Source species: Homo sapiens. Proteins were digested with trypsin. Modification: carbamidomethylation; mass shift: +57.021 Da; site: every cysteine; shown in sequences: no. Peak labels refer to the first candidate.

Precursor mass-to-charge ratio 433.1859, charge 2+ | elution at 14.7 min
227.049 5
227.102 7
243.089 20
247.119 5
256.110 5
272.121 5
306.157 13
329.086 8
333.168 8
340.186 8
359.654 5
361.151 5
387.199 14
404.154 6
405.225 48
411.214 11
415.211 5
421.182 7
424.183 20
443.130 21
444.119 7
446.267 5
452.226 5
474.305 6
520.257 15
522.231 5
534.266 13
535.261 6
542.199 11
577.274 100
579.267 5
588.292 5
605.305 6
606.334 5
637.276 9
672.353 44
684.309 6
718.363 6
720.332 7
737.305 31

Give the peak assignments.
306.157 [y2], 405.225 [y3], 520.257 [y4], 577.274 [y5], 737.305 [y6], 329.086 [b3-NH3], 443.130 [b4-H2O], 444.119 [b4-NH3], 542.199 [b5-H2O], 424.183 [parent-H2O^2], 272.121 [internal GDV]

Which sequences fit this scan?
QCGDVMR, probability 0.99

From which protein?
Myosin light chain 6B (MYL6B, P14649), residues 88 to 94 (not unique: other genes encoding it, 1).

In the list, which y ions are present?
y2, y3, y4, y5 and y6.